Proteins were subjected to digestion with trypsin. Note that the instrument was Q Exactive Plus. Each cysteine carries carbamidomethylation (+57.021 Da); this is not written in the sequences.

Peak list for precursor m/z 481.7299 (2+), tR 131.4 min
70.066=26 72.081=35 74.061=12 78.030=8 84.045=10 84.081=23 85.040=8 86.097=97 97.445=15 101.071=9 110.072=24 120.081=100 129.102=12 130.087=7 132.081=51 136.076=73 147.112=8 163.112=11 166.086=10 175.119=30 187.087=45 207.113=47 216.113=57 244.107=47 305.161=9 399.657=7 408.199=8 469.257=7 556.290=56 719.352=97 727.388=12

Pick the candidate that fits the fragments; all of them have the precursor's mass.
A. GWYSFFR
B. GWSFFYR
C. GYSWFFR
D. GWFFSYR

Answer: A

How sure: probable
Identified fragments:
imm. F: 120.08
imm. Y: 136.08
y1: 175.12
a2: 216.11
b2: 244.11
y2-NH3: 305.16
y3: 469.26
y4: 556.29
y5: 719.35